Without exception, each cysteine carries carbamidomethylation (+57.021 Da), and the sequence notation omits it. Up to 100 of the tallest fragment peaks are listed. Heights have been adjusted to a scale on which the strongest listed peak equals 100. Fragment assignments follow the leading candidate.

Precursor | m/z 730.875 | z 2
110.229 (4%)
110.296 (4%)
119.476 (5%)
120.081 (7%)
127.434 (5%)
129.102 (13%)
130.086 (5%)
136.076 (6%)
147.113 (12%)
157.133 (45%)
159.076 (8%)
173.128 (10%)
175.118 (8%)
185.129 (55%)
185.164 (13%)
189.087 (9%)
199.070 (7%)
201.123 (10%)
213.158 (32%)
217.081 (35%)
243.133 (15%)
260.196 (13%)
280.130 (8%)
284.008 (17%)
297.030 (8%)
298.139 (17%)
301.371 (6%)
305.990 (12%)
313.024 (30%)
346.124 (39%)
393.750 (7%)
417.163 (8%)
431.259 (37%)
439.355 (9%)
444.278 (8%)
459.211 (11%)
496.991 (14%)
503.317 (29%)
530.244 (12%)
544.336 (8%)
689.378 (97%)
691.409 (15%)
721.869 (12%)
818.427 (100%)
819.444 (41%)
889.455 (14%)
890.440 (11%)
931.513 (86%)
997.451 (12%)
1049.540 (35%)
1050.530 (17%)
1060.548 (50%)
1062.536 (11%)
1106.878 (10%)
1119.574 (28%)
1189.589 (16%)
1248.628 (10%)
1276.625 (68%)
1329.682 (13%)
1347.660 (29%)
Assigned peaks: [(129.102, "y1-H2O"), (130.086, "y1-NH3"), (147.113, "y1"), (157.133, "a2"), (159.076, "internal AS"), (185.129, "b2"), (185.164, "internal VL-CO"), (189.087, "internal SE-CO"), (199.070, "internal SE-H2O"), (213.158, "internal VL"), (217.081, "internal SE"), (243.133, "internal EL"), (260.196, "y2"), (346.124, "internal SEE"), (417.163, "internal ASEE"), (503.317, "y5"), (530.244, "b5"), (689.378, "y7"), (721.869, "parent-H2O++"), (818.427, "y8"), (931.513, "y9"), (997.451, "b10-H2O"), (1060.548, "y10"), (1189.589, "y11"), (1276.625, "y12"), (1347.660, "y13")]
Sequence: IASEELEGEGSVLK [firm]
Modified residues: none
Molecular formula: C62H105N15O25
Calculated mass: 1459.7406 Da
Bond coverage: 10 of 13
Organism: Homo sapiens

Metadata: The sample originates from Homo sapiens. Fragmentation method: HCD.